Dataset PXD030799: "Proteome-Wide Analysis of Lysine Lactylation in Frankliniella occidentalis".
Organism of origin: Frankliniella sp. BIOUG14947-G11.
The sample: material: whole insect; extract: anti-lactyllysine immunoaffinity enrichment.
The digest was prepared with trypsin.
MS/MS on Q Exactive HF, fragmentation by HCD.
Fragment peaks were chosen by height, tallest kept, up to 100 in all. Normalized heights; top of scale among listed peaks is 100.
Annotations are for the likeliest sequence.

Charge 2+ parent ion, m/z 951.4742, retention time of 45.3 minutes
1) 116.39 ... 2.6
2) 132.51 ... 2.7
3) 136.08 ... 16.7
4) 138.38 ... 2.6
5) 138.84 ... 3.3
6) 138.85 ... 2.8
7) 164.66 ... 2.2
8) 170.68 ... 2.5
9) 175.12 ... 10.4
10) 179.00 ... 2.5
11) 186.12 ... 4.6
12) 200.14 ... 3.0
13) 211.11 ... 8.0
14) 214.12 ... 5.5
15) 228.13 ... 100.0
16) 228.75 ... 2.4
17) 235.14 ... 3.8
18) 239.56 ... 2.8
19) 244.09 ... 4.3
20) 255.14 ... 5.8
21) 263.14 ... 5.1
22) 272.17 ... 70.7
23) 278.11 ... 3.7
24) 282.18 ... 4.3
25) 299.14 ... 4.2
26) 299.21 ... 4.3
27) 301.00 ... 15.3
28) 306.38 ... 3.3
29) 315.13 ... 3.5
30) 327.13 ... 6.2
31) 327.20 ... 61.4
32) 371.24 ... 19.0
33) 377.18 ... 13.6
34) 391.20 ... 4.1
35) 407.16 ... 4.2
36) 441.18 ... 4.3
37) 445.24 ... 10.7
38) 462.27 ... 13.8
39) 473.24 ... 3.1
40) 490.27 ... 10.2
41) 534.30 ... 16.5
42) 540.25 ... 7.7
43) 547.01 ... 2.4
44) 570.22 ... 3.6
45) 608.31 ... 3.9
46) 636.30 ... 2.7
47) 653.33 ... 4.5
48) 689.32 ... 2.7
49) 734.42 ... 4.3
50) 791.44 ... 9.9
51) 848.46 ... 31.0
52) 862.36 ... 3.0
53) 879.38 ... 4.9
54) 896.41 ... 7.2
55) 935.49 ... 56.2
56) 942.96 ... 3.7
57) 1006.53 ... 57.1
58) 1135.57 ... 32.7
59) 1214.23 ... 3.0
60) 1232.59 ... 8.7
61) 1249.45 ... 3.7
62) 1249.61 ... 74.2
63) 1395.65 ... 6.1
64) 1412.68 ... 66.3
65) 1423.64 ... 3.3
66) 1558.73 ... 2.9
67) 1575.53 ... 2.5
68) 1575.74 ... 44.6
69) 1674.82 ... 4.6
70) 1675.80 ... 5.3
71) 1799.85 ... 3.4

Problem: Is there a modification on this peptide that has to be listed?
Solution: Yes, namely lactylation on K12.

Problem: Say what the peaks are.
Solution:
136.08	Y immonium
175.12	y1
186.12	int(NV-CO)
200.14	a2
211.11	b2-NH3
214.12	int(NV)
228.13	b2
235.14	int(VY-CO)
244.09	int(NE)
255.14	y2-NH3
263.14	int(VY)
272.17	y2
278.11	int(YN)
299.14	int(YY-CO)
299.21	a3
315.13	int(NEA)
327.13	int(YY)
327.20	b3
371.24	y3
377.18	int(NVY)
407.16	int(YNE)
441.18	int(YYN)
462.27	a4
473.24	b4-NH3
490.27	b4
534.30	y4
540.25	int(NVYY)
570.22	int(YYNE)
636.30	b5-NH3
653.33	b5
734.42	y5
791.44	y6
848.46	y7
879.38	b7-NH3
896.41	b7
935.49	y8
942.96	precursor-NH3++
1006.53	y9
1135.57	y10
1232.59	y11-NH3
1249.61	y11
1395.65	y12-NH3
1412.68	y12
1575.74	y13
1674.82	y14

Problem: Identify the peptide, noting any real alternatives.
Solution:
  INVYYNEASGGK[Lactyl]YVPR (90%)

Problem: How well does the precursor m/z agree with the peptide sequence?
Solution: Calculated m/z 951.4732 implies an error of +1.0 ppm.

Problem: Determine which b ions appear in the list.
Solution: b2, b3, b4, b5 and b7.

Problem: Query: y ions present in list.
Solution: y1, y2, y3, y4, y5, y6, y7, y8, y9, y10, y11, y12, y13 and y14.